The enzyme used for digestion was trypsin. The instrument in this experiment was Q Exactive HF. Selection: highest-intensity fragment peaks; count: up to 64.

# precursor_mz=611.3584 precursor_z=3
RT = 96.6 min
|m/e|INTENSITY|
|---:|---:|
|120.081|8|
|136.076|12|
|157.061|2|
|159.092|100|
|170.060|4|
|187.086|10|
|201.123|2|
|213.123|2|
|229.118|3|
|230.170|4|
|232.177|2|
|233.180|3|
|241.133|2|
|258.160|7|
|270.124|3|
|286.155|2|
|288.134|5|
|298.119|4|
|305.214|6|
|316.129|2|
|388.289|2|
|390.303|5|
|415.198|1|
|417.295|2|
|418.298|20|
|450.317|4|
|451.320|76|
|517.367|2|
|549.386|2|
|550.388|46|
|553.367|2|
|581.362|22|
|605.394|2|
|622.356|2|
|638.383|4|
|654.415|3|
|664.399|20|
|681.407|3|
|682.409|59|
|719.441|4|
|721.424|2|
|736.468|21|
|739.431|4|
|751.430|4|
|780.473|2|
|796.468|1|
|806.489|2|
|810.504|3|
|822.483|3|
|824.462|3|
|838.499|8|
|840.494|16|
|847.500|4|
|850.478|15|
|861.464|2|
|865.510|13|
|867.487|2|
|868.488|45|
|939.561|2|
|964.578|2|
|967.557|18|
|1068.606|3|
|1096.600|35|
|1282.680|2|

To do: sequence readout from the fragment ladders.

The precursor at m/z 611.3584 with charge 3+ has a neutral mass of 1831.053 Da.

From the C-terminus, the y series, with water plus one proton (19.018) as its origin:
y1 451.320: +432.302 = K(+304.21)
y2 550.388: +99.068 = V
y3 736.468: +186.080 = W
y4 865.510: +129.042 = E
y5 964.578: +99.068 = V
Spacing between the final y ion and MH+: 867.48 = a gap, not read here

b series, N-terminal end first, starting from the mass of a proton (1.007):
b1 418.298: +417.291 = L/I with the terminal +304.21
b2 581.362: +163.064 = Y
b3 682.409: +101.047 = T
b4 868.488: +186.079 = W
b5 967.557: +99.069 = V
b6 1096.600: +129.043 = E
b7 1282.680: +186.080 = W
From the end of the b ladder to the whole peptide (MH+, less water): 531.37 = a gap that could be K(+304.21) + V

Calculated mass 1831.053 Da; matched peptide (tmtpro)-LYTWVEWVK(tmtpro). The steps do not tell L from I, so the letters chosen there are not shown by the ladders.

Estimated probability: 0.99
Fragment annotation: y1 at 451.32, y2 at 550.39, y3 at 736.47, y4 at 865.51, y5 at 964.58, b1 at 418.30, b2 at 581.36, b3 at 682.41, b4 at 868.49, b5 at 967.56, b6 at 1096.60, b7 at 1282.68, y3-NH3 at 719.44, y4-H2O at 847.50, b3-H2O at 664.40, b4-H2O at 850.48, a1 at 390.30, a2 at 553.37, a3 at 654.42, a4 at 840.49, a5 at 939.56, a6 at 1068.61, internal VE-CO at 201.12, internal VE at 229.12, internal WV-CO at 258.16, internal TW-H2O at 270.12, internal WV at 286.16, internal TW at 288.13, internal EW-H2O at 298.12, internal EW at 316.13, internal WVE at 415.20, imm. Y at 136.08, imm. W at 159.09, cleaved tag at 305.21